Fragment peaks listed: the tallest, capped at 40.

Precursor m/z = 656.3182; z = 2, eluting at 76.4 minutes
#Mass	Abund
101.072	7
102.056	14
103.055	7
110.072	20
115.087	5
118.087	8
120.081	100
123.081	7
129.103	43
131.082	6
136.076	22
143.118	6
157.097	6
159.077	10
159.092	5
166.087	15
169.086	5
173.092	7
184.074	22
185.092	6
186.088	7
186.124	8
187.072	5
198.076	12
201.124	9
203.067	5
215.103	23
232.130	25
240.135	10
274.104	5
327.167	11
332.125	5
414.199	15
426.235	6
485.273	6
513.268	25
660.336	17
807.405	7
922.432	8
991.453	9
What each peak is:
* 118.087 = y1 +V
* 232.130 = y2 +N
* 185.092 = b2 +SP
* 414.199 = b4 +TQ
* 513.268 = b5 +V
* 660.336 = b6 +F
* 807.405 = b7 +F
* 922.432 = b8 +D
* 215.103 = y2-NH3
* 991.453 = b9-H2O
* 157.097 = a2
* 485.273 = a5
* 131.082 = internal SA-CO
* 159.077 = internal SA
* 186.088 = internal AN
* 203.067 = internal DS
* 274.104 = internal DSA
* 327.167 = internal PTQ
* 426.235 = internal PTQV
* 101.072 = imm(Q)
* 120.081 = imm(F)
Match: SPTQVFFDSANV
Match confidence: confident, 99%
Calculated monoisotopic mass: 1310.6143 Da
Source protein: ATP synthase F(1) complex subunit delta, mitochondrial (Atp5f1d, Q9D3D9)
Protein positions: 44-55
Protein's organism: Mus musculus
Order not fixed by the main ion series: S1-P2, T3-Q4, S9-A10

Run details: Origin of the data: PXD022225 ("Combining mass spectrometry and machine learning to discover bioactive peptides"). Sample species: Mus musculus. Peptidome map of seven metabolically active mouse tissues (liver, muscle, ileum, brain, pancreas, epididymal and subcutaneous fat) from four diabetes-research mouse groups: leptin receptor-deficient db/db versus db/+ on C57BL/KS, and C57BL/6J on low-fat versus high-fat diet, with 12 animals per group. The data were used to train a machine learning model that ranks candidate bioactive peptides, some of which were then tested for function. The sample: material: brain; strain: C57BL/KS; genotype: Lepr db/+; health: lean control; time: age 15 weeks. Protease digestion: not performed. Fragmentation = HCD.